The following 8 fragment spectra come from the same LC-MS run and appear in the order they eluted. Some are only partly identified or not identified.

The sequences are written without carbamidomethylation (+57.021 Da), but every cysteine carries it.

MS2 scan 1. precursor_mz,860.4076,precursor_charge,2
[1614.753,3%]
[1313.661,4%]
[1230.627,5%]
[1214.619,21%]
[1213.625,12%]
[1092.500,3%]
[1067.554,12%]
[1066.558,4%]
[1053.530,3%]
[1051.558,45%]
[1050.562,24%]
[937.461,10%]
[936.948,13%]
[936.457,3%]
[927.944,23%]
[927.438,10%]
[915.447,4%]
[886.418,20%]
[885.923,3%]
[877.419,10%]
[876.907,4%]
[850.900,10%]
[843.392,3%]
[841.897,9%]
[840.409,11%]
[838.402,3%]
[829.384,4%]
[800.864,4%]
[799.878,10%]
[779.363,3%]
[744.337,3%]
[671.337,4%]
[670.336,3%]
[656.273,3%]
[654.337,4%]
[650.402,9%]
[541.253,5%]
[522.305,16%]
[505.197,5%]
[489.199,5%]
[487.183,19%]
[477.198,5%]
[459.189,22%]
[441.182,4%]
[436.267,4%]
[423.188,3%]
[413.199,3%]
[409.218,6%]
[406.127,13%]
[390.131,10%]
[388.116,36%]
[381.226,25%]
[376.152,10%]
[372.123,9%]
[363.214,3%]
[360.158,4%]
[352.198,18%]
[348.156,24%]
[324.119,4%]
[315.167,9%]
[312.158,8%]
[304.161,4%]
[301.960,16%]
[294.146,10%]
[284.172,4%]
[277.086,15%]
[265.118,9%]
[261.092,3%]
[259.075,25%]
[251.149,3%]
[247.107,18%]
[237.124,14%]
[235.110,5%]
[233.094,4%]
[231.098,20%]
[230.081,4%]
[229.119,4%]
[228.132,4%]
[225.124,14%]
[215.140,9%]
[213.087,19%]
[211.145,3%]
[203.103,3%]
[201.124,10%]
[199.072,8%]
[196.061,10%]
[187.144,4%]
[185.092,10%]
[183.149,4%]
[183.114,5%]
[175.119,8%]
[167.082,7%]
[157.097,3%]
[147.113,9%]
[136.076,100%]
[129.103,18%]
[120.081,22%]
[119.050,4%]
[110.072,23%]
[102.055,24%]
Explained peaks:
102.055  a1
110.072  immonium H
129.103  y1-H2O
136.076  immonium Y
147.113  y1
213.087  b2-CH4SO
259.075  b2-H2O
277.086  b2
284.172  y2
363.214  y3-H2O
376.152  int(M(+15.99)EV)
381.226  y3
388.116  b3-H2O
406.127  b3
487.183  b4-H2O
505.197  b4
541.253  y4
654.337  y5
670.336  int(PIWLC)
671.337  int(PIWLC) M+1
840.409  y6
850.900  precursor-NH3 2+
1050.562  y8
1051.558  y8 M+1
1213.625  y9
1214.619  y9 M+1
Best match: EM(+15.99)EVYPIWLCPHK at M+2
P(correct): 0.99
Bond coverage: 10 of 12
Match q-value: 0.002
Protein's organism: Arabidopsis thaliana
Stretches of unproven order: E1-M2, P6-I7

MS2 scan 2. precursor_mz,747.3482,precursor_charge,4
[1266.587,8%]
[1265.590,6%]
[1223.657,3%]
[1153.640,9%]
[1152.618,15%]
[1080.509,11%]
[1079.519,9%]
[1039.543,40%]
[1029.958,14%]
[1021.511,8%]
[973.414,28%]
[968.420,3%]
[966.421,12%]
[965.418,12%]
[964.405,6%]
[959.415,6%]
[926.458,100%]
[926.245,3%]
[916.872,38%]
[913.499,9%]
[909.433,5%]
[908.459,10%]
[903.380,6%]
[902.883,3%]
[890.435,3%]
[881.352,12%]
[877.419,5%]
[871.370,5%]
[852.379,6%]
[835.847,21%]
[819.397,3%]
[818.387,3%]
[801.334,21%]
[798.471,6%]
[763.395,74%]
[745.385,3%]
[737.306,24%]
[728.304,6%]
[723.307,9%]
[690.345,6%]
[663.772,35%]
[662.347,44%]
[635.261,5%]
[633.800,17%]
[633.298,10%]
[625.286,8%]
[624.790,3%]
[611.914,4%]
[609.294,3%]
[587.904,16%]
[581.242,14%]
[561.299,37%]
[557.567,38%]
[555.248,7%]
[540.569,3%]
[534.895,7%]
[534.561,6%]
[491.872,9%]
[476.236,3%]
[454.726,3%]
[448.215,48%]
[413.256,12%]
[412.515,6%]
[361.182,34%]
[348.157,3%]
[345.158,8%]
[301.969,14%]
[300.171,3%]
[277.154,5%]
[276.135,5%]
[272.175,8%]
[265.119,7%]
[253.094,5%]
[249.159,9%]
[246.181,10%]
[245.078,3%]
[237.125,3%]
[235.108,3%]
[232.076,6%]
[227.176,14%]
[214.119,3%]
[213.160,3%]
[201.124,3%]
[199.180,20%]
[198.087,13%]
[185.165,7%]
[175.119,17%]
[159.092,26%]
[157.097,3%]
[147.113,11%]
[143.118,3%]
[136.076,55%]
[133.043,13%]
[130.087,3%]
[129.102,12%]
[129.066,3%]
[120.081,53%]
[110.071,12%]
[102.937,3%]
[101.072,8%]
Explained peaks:
101.072  immonium Q
110.071  immonium H
120.081  immonium F
129.066  int(GA)
133.043  immonium C(cam)
136.076  immonium Y
175.119  y1
199.180  int(LL-CO)
201.124  int(IS)
227.176  int(LL)
232.076  int(CA)
237.125  int(YT-CO)
249.159  int(LY-CO)
253.094  b2
265.119  int(YT)
276.135  int(FQ)
277.154  int(LY)
345.158  int(CAL)
361.182  y3
448.215  y4
454.726  y8-H2O 2+
491.872  b13 3+
534.561  b14 3+
534.895  b14 3+ M+1
555.248  b10 2+
561.299  y5
587.904  b15 3+
609.294  b5
635.261  b11 2+
662.347  y6
663.772  b12 2+
728.304  b13-H2O 2+
737.306  b13 2+
745.385  y7-H2O
763.395  y7
801.334  b14 2+
852.379  b7
881.352  b15 2+
909.433  y8-NH3
916.872  b16 2+
926.458  y8
964.405  b17-H2O 2+
973.414  b17 2+
1029.958  b18 2+
1039.543  y9
1152.618  y10
1223.657  y11
Best match: HDDKLQDGAECGFQCALLYTTISGER at M+2
P(correct): 0.99
Bond coverage: 18 of 25
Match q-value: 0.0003
Stretches of unproven order: H1-D2, D3-L5, Q6-D7, G8-E10, G24-E25

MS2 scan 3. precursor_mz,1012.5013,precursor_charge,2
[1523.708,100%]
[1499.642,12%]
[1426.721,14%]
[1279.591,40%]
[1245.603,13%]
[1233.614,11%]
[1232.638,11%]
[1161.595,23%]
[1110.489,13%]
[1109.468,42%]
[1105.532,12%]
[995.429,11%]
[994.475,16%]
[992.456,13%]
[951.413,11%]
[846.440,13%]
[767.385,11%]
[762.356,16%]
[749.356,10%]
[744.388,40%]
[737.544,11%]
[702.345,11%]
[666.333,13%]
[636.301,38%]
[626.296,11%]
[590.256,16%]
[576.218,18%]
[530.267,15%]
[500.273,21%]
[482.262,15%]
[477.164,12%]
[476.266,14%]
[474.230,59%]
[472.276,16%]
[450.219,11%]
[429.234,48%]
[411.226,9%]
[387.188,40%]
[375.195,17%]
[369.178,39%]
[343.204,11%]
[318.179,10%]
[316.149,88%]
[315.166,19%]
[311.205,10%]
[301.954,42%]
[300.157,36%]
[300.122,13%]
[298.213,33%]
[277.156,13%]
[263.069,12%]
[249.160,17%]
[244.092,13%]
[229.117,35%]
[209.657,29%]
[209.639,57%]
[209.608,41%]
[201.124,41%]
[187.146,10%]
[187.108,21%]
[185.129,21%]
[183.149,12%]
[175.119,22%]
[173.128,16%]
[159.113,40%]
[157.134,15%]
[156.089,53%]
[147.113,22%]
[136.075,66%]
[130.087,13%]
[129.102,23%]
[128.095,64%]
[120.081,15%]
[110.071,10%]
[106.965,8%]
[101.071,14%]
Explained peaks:
120.081  immonium F
129.102  y1-H2O
130.087  y1-NH3
136.075  immonium Y
147.113  y1
173.128  a2
187.108  y2-NH3
201.124  b2
300.157  int(DLA)
316.149  b3
318.179  y3
375.195  y4
411.226  b4-H2O
429.234  b4
472.276  a5
482.262  b5-H2O
500.273  b5
702.345  y7
744.388  b7
762.356  y14 2+
994.475  y9
1109.468  y10
1279.591  y12
1523.708  y14
Best match: SIDLAPFGIDYENNVGNGK at M+1
P(correct): 0.99
Bond coverage: 11 of 18
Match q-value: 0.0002
Stretches of unproven order: S1-I2, P6-F7, G8-I9, Y11-E12, N13-V15, N17-G18

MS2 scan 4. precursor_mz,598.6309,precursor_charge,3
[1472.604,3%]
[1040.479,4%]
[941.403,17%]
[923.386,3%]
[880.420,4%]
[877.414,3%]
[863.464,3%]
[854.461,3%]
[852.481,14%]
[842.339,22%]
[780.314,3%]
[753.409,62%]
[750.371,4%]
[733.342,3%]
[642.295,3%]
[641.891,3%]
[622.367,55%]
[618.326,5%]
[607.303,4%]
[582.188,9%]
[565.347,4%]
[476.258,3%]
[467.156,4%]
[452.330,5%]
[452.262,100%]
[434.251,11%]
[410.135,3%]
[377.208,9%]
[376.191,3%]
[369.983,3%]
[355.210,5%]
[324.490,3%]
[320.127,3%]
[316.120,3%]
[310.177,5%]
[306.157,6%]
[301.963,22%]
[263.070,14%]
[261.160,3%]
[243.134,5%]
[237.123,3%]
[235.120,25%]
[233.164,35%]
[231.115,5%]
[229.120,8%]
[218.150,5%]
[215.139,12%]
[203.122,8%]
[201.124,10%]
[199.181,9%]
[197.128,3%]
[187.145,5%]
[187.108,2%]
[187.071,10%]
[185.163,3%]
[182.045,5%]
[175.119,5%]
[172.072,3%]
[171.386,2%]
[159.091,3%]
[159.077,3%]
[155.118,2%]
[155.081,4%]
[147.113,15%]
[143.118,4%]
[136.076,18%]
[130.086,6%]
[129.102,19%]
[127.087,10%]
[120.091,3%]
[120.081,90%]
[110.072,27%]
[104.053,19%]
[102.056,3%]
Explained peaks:
104.053  immonium M
110.072  immonium H
120.081  immonium F
129.102  y1-H2O
130.086  y1-NH3
147.113  y1
201.124  y2-NH3
203.122  int(VM-CO)
218.150  y2
229.120  int(LD)
231.115  int(VM)
233.164  a2
235.120  int(PH)
261.160  b2
263.070  int(DM(+15.99))
306.157  int(PHA)
320.127  int(FGD)
355.210  y3
376.191  b3
377.208  y7 2+
410.135  int(DM(+15.99)F)
434.251  y4-H2O
452.262  y4
565.347  y5
622.367  y6
753.409  y7
842.339  b7
852.481  y8
877.414  b8-CH4SO
941.403  b8
1040.479  b9
Best match: FLDM(+15.99)FGDVVMGIPHAK at M+1
P(correct): 0.99
Bond coverage: 11 of 15
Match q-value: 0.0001
Stretches of unproven order: F1-L2, M4-D7

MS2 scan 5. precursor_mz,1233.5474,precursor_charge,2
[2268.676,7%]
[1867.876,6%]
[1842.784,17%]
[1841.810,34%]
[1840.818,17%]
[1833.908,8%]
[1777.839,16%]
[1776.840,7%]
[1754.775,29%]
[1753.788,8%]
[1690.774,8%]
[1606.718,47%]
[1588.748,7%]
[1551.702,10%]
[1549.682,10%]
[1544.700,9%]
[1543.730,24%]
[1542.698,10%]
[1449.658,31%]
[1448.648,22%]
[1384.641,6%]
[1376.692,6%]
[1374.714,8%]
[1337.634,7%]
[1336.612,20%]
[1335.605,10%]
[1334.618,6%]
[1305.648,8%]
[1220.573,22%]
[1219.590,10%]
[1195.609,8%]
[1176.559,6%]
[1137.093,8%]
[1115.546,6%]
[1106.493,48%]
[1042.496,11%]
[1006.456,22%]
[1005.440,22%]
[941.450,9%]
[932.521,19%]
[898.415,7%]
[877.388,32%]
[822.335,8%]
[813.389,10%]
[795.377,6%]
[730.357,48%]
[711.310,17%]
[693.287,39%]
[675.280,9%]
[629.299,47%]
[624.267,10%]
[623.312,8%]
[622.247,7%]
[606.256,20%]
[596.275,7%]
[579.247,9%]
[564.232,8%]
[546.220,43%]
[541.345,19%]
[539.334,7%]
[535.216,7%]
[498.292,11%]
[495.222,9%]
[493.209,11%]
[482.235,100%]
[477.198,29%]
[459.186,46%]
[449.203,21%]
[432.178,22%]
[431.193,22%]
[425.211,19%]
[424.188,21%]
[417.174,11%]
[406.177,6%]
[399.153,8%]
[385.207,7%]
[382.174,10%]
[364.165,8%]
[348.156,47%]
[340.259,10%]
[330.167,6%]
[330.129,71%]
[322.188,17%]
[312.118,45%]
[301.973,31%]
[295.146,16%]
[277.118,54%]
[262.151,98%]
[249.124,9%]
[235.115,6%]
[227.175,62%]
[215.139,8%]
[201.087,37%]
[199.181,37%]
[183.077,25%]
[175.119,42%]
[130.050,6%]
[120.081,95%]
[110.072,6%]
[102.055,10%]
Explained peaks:
102.055  a1
120.081  immonium F
175.119  y1
183.077  b2-H2O
201.087  b2
215.139  int(LT)
249.124  int(TF)
262.151  y2
277.118  int(EF)
295.146  int(FF)
312.118  b3-H2O
330.129  b3
330.167  int(DLT)
348.156  int(AEF)
364.165  int(FFS-H2O)
382.174  int(FFS)
406.177  int(EFF-H2O)
424.188  int(EFF)
425.211  y3
449.203  a4
459.186  b4-H2O
477.198  b4
482.235  y4
495.222  int(AEFF)
596.275  a5
606.256  b5-H2O
624.267  b5
629.299  y5
693.287  b6-H2O
730.357  y6
813.389  y7-CH4SO
877.388  y7
941.450  y8-CH4SO
1005.440  y8
1042.496  y9-CH4SO
1106.493  y9
1219.590  y10
1334.618  y11
1384.641  y12-CH4SO
1448.648  y12
1449.658  y12 M+1
1549.682  y13
1606.718  y14
1753.788  y15
1840.818  y16
1841.810  y16 M+1
Best match: EAEFFSFGTNDLTQM(+15.99)TFGYSR at M+2
P(correct): 0.99
Bond coverage: 19 of 20
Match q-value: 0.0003
Stretches of unproven order: E1-A2

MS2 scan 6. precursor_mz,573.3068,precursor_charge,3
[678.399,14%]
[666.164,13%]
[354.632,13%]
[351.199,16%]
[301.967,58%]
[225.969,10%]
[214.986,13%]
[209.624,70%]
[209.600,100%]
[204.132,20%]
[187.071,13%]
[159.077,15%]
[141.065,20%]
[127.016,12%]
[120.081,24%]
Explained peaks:
120.081  immonium F
159.077  a2
187.071  b2
204.132  y2
351.199  y3
Best match: ADDNLM(+15.99)LLHTILFGK at M+1
P(correct): 0.50

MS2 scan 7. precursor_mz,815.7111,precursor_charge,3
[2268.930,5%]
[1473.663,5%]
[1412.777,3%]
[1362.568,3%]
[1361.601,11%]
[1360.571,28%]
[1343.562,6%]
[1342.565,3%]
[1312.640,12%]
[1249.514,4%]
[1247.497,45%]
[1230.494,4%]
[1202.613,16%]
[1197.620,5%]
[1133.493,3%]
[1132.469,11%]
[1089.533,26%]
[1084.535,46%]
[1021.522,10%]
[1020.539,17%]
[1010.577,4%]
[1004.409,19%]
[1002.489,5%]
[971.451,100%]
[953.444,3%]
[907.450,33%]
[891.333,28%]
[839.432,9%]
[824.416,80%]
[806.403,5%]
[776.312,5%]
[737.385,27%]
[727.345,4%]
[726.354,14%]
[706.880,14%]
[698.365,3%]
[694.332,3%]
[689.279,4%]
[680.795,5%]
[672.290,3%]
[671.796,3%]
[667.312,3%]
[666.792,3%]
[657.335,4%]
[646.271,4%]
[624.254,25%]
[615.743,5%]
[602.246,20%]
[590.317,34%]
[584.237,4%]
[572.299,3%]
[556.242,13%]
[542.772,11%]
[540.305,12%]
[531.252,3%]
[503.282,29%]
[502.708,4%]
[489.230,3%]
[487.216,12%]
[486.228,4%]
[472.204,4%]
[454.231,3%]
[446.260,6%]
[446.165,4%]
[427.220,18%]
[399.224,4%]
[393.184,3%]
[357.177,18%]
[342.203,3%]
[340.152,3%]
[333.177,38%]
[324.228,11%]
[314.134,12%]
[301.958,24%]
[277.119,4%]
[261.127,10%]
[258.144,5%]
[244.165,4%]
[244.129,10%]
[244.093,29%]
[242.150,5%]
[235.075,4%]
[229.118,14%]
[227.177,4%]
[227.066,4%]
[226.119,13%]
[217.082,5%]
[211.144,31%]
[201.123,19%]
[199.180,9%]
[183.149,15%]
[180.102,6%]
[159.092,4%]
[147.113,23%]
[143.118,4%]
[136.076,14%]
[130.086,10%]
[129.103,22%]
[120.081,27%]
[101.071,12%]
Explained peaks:
101.071  immonium Q
120.081  immonium F
129.103  y1-H2O
130.086  y1-NH3
147.113  y1
199.180  int(LI-CO)
201.123  int(DL-CO)
226.119  b2-H2O
227.177  int(LI)
229.118  int(DL)
235.075  int(M(+15.99)S)
242.150  int(LQ)
244.093  int(NE)
244.129  b2
258.144  y2-H2O
261.127  int(IM(+15.99))
333.177  y3
342.203  int(DLI)
357.177  int(DLQ)
446.165  b8 2+
446.260  y4
454.231  y9-CH4SO 2+
472.204  int(DLQD)
486.228  y9 2+
487.216  b4
502.708  b9 2+
503.282  y5
542.772  y10 2+
572.299  y6-H2O
584.237  b5-H2O
590.317  y6
602.246  b5
615.743  b11-NH3 2+
624.254  b11 2+
671.796  b12-H2O 2+
672.290  b12-NH3 2+
680.795  b12 2+
689.279  b6
737.385  y7
776.312  b7
806.403  y8-H2O
824.416  y8
891.333  b8
907.450  y9-CH4SO
953.444  y9-H2O
971.451  y9
1004.409  b9
1020.539  y10-CH4SO
1084.535  y10
1132.469  b10
1197.620  y11
1230.494  b11-NH3
1247.497  b11
1312.640  y12
1342.565  b12-H2O
1343.562  b12-NH3
1360.571  b12
1473.663  b13
Best match: DKNEDSSDLQDLIM(+15.99)SFSGLGEK at M+1
P(correct): 0.99
Bond coverage: 18 of 21
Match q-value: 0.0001
Stretches of unproven order: D1-K2, N3-E4, G20-E21

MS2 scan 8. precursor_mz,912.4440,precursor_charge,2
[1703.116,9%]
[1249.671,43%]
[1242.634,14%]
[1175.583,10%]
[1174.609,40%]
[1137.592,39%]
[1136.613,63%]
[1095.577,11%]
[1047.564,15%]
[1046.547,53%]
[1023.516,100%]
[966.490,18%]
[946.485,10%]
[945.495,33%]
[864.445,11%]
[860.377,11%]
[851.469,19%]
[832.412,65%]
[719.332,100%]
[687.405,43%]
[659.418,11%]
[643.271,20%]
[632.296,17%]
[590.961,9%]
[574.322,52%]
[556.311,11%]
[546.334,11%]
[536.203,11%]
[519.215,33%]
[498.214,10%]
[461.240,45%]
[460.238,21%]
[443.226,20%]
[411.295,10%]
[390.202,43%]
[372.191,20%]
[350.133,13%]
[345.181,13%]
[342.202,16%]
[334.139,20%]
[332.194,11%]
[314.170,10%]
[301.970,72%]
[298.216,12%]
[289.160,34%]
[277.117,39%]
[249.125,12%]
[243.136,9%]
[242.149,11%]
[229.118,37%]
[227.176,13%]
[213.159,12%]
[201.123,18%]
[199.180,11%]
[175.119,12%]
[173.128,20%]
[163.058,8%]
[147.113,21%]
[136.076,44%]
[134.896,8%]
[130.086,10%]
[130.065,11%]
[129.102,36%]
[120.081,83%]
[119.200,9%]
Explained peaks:
120.081  immonium F
175.119  y1
289.160  y2
334.139  b3
350.133  int(FSD)
519.215  y4
536.203  b5
632.296  y5
719.332  y6
832.412  y7
860.377  b8-H2O
945.495  y8
1046.547  y9
1174.609  y10
Best match: DAFSDLQTLISLDDNR at M+1
P(correct): 0.99
Bond coverage: 11 of 15
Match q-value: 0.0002
Stretches of unproven order: D1-F3, S4-D5

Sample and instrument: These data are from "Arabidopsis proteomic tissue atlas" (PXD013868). organism=Arabidopsis thaliana. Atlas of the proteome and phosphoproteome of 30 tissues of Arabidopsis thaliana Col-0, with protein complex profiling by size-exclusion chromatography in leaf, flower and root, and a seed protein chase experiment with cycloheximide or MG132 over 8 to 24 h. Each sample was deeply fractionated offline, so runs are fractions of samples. Sample conditions: strain: Columbia-0; genotype: wild type. Proteins were proteolysed with trypsin. Acquisition details: instrument Q Exactive HF, fragmentation HCD.